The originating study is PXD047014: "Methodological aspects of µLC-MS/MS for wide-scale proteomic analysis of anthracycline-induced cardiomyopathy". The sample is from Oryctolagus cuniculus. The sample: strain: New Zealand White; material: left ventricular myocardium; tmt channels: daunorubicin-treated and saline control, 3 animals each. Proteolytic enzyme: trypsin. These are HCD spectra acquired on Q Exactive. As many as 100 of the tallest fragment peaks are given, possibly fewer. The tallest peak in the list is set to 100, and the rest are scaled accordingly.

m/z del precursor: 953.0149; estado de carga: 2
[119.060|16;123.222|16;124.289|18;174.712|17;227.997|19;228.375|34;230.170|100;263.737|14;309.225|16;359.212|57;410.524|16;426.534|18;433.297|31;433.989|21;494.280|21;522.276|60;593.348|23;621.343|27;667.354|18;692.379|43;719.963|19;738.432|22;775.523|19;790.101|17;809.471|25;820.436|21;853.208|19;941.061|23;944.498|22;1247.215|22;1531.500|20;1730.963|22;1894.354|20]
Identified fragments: cleaved tag (230.17), b2 (522.28), b1 (359.21), b4 (692.38), y2 (433.30), b3 (621.34), y6 (809.47), a3 (593.35), y5 (738.43), p-NH3 2+ (944.50), a2 (494.28), b5 (820.44)
First choice: (tmt)-EYVAQFEASAFGK(tmt)
Reliability: 0.99
Mods: a TMT 6/10/11-plex tag on the N-terminus and a TMT 6/10/11-plex tag on K13; Molecular formula: C83[13C]8H135N17[15N]2O25; Mass error: +3.5 ppm; Intensity explained: 53%; Bond coverage: 8 of 12; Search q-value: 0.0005; Precursor neutral mass: 1904.015 Da; Order not shown by the fragments: F6-E7, S9-F11, G12-K13